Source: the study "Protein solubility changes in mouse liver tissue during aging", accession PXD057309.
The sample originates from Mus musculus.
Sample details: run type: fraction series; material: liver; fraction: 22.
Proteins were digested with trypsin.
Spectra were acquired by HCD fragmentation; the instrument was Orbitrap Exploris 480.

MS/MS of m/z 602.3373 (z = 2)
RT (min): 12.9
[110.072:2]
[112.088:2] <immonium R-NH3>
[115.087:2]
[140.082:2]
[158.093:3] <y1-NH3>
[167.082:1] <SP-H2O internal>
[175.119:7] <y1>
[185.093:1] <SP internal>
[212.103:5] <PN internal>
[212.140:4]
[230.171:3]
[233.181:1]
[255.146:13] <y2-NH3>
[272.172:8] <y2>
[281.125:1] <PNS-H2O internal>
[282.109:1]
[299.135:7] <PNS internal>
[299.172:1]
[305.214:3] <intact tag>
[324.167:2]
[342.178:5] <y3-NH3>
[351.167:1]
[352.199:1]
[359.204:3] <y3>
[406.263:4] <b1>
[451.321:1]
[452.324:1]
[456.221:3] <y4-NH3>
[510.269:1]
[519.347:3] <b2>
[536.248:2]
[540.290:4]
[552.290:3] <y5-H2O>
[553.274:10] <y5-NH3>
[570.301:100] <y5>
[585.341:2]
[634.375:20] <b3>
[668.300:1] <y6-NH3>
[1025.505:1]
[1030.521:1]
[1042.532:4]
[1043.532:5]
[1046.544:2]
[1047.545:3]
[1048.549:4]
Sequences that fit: {"[TMTpro]-TLDPNSPR": "99%"}
Modifications: a TMTpro tag on the N-terminus
Theoretical neutral mass: 1202.6580 Da
Mass error: +1.7 ppm
Cleavages seen: 6 of 7
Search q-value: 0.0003
Neutral mass: 1202.660 Da
Stretches of unproven order: P4-N5